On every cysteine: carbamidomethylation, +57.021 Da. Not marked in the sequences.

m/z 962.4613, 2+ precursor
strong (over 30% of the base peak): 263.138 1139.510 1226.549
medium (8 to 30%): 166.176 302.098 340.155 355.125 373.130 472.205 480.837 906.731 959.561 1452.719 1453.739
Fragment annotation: {"b3": 302.098, "b4-H2O": 355.125, "b4": 373.130, "b5": 472.205, "y10": 1139.510, "y11": 1226.549, "y13": 1452.719}
Top hit: EGDAVLLSPACASLDMFK
Certainty: very likely
Elemental formula: C83H134N20O28S2
Explained intensity: 48%
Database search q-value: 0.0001
Source protein: UDP-N-acetylmuramoylalanine--D-glutamate ligase (murD, Q9HVZ9)
Location: 414-431
Stretches of unproven order: E1-D3, P9-K18

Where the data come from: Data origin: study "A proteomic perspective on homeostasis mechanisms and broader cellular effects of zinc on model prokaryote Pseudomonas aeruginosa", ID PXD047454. Species: Pseudomonas aeruginosa PAO1. Proteomic study of how zinc availability affects Pseudomonas aeruginosa, comparing cultures grown in M9 minimal medium with or without 14.2 µM added Zn2+. Strain MPAO1 and a cntM knockout unable to make the zinc-complexing metabolite pseudopaline were used, with biological triplicates analysed by both DDA and DIA. Conditions of this sample: material: cells; medium: M9 minimal medium; time: 16 h (mid-log phase). Proteolysis was carried out with trypsin. MS/MS acquired on Q Exactive.